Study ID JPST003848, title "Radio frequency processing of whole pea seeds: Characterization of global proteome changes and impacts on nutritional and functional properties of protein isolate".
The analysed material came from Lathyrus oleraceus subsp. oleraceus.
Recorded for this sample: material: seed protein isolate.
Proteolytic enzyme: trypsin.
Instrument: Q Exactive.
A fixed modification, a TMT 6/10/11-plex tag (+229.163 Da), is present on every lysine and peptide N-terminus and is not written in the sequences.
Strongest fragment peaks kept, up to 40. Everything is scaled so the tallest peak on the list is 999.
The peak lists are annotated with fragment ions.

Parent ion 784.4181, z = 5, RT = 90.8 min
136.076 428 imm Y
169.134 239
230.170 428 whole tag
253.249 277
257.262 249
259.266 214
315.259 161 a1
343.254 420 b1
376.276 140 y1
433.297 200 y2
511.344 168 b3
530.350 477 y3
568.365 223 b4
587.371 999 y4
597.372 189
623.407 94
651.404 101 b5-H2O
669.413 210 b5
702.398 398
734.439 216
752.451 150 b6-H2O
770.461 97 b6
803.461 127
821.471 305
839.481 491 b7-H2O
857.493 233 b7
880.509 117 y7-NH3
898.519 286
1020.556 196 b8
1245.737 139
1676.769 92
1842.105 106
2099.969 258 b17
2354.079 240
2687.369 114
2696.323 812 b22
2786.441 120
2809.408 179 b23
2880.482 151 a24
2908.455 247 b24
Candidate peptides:
1. LPAGTTSYLVNQDDEEDLRLVDLVIPVNGPGK with a sodium ion in place of a proton (+21.982 Da); the site is not settled 40%